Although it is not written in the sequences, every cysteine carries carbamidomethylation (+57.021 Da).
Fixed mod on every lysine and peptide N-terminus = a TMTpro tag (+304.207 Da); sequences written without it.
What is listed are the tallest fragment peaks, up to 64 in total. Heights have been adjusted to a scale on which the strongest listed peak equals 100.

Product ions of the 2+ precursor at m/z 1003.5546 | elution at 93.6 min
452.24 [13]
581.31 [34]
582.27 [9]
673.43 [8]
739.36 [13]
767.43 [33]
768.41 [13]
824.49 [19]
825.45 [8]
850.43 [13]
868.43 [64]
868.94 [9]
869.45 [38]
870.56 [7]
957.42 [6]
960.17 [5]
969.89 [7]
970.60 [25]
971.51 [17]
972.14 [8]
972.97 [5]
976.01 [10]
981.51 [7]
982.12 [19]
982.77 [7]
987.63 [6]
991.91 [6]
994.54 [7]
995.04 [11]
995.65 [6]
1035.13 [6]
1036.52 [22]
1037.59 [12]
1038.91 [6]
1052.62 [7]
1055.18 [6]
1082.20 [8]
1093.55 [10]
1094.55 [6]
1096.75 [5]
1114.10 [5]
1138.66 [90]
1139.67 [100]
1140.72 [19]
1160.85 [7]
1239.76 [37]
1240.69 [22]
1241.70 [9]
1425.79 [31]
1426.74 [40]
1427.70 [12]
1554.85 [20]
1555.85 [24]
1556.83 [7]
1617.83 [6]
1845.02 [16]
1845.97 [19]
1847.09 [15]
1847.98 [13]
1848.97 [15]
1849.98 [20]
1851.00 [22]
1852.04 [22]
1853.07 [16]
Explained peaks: {"452.24": "b1", "581.31": "b2", "582.27": "b2 isotope", "673.43": "y6", "739.36": "a3", "767.43": "b3", "768.41": "b3 isotope", "850.43": "b4-18", "868.43": "b4", "970.60": "y9", "971.51": "y9 isotope", "994.54": "precursor-18^2", "1036.52": "b6", "1037.59": "b6 isotope", "1138.66": "y11", "1239.76": "y12", "1240.69": "y12 isotope", "1425.79": "y13", "1554.85": "y14", "1617.83": "b12"}
Leading candidate: FEWTPAPTVQGVITR (prob. 99%)
Modifications: only the fixed ones
Elemental formula: C87[13C]7H145N21[15N]2O25
Monoisotopic mass: 2005.0958 Da
Mass error: -0.6 ppm
Backbone bonds with an ion: 7 of 14
Taxon: Macaca mulatta
Precursor neutral mass: 2005.095 Da

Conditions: The sample analysed here came from Macaca mulatta. Sample conditions: run type: fraction series; material: seminal fluid; mixed conditions: pre-THC, moderate THC, heavy THC and post-discontinuation samples plus pooled reference. Protease for the digest: trypsin. Instrument used: Orbitrap Fusion. Expect fragment mass errors of up to 0.5 m/z.